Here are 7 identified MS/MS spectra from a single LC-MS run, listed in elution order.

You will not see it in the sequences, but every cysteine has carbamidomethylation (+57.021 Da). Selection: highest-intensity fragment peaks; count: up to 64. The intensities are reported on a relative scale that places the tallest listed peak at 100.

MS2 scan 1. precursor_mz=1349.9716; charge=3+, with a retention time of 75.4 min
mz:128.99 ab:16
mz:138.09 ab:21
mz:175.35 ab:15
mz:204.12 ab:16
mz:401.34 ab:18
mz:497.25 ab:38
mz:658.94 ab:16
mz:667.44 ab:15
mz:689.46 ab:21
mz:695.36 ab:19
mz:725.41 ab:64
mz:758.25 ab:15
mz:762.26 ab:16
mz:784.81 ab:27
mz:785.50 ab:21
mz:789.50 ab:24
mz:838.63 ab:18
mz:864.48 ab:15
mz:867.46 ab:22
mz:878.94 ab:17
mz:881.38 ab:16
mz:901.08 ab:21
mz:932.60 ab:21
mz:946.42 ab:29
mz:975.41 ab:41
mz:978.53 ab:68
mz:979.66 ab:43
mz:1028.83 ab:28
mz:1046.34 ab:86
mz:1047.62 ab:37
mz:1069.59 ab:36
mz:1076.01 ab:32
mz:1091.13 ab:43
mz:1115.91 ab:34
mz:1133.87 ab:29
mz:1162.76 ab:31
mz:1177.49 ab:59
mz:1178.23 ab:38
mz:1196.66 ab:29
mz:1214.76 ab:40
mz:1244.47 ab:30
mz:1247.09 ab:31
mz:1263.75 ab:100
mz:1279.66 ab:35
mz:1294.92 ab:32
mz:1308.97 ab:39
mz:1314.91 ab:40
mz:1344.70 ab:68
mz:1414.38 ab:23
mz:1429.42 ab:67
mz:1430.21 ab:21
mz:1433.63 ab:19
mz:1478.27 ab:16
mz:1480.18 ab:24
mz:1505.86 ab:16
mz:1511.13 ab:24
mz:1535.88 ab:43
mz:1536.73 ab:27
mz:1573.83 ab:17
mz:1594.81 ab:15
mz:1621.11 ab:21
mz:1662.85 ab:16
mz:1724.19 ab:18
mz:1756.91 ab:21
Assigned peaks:
- 881.38: y8
- 978.53: y9 +P
- 1756.91: y16
- 878.94: y16^2+
- 1429.42: y27^2+
- 1511.13: y28^2+ +Y
- 497.25: b4
- 689.46: b12^2+
- 1279.66: b23^2+
- 1314.91: b24^2+ +A
- 1535.88: b28^2+
- 128.99: y1-H2O
- 762.26: y7-H2O
- 864.48: y8-NH3
- 1214.76: b22^2+ or b33^3+
- 979.66: y9 M+1
Sequence: FIHVSTDEVYGETDEDALVGNHEASQLLPTNPYSATK (prob. 90%)

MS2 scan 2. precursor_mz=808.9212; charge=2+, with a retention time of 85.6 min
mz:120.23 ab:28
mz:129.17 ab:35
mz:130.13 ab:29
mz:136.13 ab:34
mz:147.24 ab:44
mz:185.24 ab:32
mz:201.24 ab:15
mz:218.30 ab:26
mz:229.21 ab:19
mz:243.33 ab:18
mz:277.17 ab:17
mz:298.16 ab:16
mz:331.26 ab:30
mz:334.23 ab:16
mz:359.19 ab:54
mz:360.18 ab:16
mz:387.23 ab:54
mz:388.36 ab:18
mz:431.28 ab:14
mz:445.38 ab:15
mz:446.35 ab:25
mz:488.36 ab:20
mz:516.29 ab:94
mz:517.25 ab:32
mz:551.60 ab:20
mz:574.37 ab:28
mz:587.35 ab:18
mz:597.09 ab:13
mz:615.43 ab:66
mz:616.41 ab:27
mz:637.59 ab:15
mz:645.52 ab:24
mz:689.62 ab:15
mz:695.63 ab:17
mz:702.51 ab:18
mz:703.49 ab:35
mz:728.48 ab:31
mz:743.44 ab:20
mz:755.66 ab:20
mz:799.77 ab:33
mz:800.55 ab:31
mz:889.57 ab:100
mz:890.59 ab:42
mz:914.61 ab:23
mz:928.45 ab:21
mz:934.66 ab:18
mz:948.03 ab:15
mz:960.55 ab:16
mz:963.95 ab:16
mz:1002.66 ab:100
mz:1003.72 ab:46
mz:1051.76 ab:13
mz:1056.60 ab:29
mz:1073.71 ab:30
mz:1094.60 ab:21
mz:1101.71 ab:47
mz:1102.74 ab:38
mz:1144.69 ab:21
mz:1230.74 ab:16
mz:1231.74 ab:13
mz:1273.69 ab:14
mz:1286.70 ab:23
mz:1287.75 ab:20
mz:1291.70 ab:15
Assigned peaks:
- 147.24: y1 +K
- 218.30: y2 +A
- 331.26: y3 +L
- 446.35: y4 +D
- 574.37: y5 +K
- 703.49: y6 +E
- 889.57: y7 +W
- 445.38: y7^2+
- 1002.66: y8 +I
- 1101.71: y9 +V
- 551.60: y9^2+
- 1230.74: y10 +E
- 689.62: y11^2+ +F
- 387.23: b4
- 516.29: b5 +E
- 615.43: b6 +V
- 728.48: b7 +I
- 914.61: b8 +W
- 1286.70: b11 +EKD
- 129.17: y1-H2O
- 201.24: y2-NH3
- 488.36: a5
- 587.35: a6
- 799.77: precursor-H2O^2+
- 120.23: immonium F
- 388.36: b4 M+1
- 517.25: b5 M+1
- 616.41: b6 M+1
- 890.59: y7 M+1
- 1003.72: y8 M+1
- 1102.74: y9 M+1
- 1231.74: y10 M+1
- 1287.75: b11 M+1
Sequence: (pyro)-QAGFEVIWEKDLAK (prob. 99%)

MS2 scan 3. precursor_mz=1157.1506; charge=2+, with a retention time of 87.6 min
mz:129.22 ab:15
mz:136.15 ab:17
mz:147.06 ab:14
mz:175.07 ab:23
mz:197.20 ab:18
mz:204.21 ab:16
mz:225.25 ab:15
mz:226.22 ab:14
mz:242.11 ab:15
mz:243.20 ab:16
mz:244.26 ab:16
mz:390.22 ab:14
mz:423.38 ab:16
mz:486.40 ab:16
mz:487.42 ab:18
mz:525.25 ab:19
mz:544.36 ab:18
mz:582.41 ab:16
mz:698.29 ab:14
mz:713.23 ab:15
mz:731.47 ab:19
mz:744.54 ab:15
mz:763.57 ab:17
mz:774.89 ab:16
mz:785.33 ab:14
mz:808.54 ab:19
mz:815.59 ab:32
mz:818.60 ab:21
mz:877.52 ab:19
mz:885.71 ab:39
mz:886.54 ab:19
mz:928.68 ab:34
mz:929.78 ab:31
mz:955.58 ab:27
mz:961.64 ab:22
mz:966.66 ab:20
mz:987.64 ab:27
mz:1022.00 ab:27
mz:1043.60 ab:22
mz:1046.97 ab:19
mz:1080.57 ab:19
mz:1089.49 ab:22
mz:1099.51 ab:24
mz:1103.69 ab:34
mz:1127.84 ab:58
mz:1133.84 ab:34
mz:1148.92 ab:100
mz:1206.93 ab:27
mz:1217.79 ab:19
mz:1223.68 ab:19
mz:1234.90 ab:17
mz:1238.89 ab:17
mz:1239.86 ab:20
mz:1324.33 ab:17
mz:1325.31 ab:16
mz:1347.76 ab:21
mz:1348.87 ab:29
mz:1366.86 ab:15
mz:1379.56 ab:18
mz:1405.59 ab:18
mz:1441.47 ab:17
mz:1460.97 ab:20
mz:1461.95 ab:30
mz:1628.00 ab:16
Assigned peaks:
- 175.07: y1 +R
- 815.59: y7
- 1127.84: y10 +PSK
- 1347.76: y12 +GY
- 1460.97: y13 +L
- 885.71: y16^2+ +PLV
- 544.36: b5
- 966.66: b9
- 136.15: immonium Y
Sequence: NNLDSPLVLGYPSKPIGLFIR (prob. 90%)

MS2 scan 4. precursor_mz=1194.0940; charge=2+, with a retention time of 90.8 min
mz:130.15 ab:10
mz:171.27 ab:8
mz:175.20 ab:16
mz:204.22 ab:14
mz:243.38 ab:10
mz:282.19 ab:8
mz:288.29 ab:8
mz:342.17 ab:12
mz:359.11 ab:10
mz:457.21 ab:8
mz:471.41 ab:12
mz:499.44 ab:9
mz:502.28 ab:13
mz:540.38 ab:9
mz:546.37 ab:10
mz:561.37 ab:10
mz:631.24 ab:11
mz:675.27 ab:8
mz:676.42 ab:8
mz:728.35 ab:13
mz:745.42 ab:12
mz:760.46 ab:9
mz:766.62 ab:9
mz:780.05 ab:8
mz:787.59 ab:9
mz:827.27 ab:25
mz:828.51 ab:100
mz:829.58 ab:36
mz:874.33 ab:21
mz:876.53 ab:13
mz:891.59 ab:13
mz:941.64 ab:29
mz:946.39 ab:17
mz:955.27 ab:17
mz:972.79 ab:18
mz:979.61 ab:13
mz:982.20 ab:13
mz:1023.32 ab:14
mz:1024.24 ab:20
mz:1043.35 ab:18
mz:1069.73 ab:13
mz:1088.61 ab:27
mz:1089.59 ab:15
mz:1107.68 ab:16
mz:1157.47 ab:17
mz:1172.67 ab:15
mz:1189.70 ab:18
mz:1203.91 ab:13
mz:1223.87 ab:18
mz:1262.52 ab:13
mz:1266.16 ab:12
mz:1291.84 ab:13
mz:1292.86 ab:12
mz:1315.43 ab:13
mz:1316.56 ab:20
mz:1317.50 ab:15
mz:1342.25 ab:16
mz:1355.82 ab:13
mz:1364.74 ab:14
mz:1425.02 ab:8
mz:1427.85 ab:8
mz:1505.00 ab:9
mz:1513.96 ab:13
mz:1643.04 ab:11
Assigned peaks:
- 175.20: y1 +R
- 561.37: y5
- 828.51: y8 +PIG
- 941.64: y9 +I
- 1069.73: y10 +Q
- 1513.96: y14
- 1643.04: y15 +E
- 745.42: b7
- 874.33: b8 +E
- 1189.70: b11 +SVE
- 502.28: b5-NH3
- 728.35: b7-NH3
- 1172.67: b11-NH3
- 829.58: y8 M+1
Sequence: NAM(ox)EGLLESVEEQIPIGSAEVR (prob. 90%)

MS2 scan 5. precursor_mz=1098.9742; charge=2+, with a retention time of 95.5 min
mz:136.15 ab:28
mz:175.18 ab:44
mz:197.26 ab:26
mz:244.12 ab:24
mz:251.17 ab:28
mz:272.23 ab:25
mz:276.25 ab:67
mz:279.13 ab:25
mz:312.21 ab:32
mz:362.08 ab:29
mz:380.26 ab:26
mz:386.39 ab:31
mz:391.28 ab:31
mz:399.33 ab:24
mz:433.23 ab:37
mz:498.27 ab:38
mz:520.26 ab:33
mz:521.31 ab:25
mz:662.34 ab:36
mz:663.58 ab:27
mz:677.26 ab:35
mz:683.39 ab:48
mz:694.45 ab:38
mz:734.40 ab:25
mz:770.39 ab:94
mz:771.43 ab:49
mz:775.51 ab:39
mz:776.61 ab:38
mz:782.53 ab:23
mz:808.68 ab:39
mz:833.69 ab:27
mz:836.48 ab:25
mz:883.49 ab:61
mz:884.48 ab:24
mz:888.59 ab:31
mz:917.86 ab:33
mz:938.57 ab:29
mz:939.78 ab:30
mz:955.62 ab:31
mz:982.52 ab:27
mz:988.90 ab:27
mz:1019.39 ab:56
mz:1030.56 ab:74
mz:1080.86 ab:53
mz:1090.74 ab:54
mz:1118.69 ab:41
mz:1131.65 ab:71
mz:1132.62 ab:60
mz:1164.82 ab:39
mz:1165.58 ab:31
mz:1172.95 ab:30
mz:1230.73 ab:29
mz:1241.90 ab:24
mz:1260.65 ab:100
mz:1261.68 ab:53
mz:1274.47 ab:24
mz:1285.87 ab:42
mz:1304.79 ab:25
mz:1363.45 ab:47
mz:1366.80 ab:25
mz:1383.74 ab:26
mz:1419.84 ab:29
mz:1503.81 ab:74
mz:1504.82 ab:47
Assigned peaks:
- 175.18: y1 +R
- 276.25: y2 +T
- 391.28: y3 +D
- 520.26: y4 +E
- 683.39: y5 +Y
- 770.39: y6 +S
- 883.49: y7 +L
- 1030.56: y8 +F
- 1131.65: y9 +T
- 1260.65: y10 +E
- 1503.81: y12 +GW
- 279.13: b2 +DY
- 380.26: b3 +T
- 694.45: b6 +ANE
- 362.08: b3-H2O
- 433.23: b4-H2O
- 734.40: b7-NH3
- 251.17: a2
- 136.15: immonium Y
- 771.43: y6 M+1
- 884.48: y7 M+1
- 1132.62: y9 M+1
- 1261.68: y10 M+1
- 1504.82: y12 M+1
Sequence: DYTANEGWETFLSYEDTR (prob. 99%)

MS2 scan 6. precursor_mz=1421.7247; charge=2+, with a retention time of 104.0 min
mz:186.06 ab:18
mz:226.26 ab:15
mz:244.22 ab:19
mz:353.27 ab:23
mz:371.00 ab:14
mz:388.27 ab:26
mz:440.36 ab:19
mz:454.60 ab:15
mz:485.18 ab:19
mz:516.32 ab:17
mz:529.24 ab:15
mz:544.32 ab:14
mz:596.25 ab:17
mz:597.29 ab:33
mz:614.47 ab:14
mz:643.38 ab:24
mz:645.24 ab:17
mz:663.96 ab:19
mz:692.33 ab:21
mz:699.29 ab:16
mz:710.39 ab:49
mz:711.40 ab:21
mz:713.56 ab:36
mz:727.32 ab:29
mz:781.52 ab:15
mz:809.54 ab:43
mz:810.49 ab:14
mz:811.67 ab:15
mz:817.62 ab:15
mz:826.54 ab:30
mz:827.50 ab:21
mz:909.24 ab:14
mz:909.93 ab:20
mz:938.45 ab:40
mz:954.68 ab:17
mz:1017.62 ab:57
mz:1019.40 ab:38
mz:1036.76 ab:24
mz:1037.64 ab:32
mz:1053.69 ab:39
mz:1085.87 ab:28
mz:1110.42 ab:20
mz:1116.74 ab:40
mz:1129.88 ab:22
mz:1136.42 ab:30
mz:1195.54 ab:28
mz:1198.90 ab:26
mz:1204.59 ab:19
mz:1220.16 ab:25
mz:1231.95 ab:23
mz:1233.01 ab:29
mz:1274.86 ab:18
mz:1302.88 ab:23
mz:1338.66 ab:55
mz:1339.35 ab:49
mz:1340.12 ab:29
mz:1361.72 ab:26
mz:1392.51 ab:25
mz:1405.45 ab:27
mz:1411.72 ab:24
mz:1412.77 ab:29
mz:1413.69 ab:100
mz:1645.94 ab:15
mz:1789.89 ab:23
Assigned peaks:
- 388.27: y3 +IQK
- 516.32: y4 +Q
- 645.24: y5 +E
- 1017.62: y9
- 1116.74: y10 +V
- 1231.95: y11 +D
- 1789.89: y16
- 485.18: b5
- 614.47: b6 +E
- 727.32: b7 +I
- 826.54: b8 +V
- 954.68: b9 +Q
- 1053.69: b10 +V
- 353.27: b4-NH3
- 596.25: b6-H2O
- 597.29: b6-NH3
- 710.39: b7-NH3
- 809.54: b8-NH3
- 1036.76: b10-NH3
- 1412.77: precursor-H2O^2+
- 1413.69: precursor-NH3^2+
- 711.40: b7-NH3 M+1
- 810.49: b8-NH3 M+1
Sequence: QLGADEIVQVTTNLEDVGSEVEQIQK (prob. 90%)

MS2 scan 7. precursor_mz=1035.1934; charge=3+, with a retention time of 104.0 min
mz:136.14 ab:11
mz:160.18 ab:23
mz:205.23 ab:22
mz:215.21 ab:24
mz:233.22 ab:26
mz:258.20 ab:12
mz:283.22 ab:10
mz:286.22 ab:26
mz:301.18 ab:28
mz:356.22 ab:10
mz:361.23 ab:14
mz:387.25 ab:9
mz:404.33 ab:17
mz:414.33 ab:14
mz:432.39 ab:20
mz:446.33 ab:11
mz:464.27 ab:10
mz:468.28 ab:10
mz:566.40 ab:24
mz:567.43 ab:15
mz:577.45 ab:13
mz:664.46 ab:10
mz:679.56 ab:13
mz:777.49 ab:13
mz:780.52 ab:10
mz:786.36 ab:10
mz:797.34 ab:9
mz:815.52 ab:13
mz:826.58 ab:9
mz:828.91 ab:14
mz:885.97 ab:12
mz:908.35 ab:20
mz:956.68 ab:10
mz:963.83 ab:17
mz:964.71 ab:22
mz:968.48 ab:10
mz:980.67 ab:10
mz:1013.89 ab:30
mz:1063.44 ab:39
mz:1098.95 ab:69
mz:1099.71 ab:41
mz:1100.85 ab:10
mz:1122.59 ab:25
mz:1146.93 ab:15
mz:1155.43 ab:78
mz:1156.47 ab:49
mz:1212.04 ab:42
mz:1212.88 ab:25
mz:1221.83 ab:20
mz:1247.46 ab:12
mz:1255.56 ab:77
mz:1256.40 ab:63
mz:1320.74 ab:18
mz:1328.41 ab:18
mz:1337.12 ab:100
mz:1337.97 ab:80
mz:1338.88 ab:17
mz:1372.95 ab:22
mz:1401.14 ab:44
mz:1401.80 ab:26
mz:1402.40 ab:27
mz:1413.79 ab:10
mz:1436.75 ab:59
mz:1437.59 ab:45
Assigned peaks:
- 566.40: y4
- 679.56: y5 +I
- 780.52: y6 +T
- 963.83: y16^2+
- 1013.89: y17^2+ +V
- 1098.95: y19^2+ +AV
- 1155.43: y20^2+ +L
- 1212.04: y21^2+ +L
- 1255.56: y22^2+ +S
- 1337.12: y23^2+ +Y
- 1401.14: y25^2+ +GA
- 233.22: b2 +MT
- 361.23: b4 +AG
- 432.39: b5 +A
- 908.35: b9
- 258.20: y2-NH3
- 215.21: b2-H2O
- 286.22: b3-H2O
- 777.49: b8-H2O
- 205.23: a2
- 1063.44: y18^2+ or b20^2+
- 136.14: immonium Y
Sequence: MTAGAYSLLAVVLYHTGDFNQATIYQQK (prob. 99%)

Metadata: Sample organism: Arabidopsis thaliana. The sample: material: seedlings; time: 10 days old. The proteins underwent trypsin digestion. The mass spectrometer was Orbitrap Fusion. Fragments were measured at unit resolution, so match them within 0.5 m/z.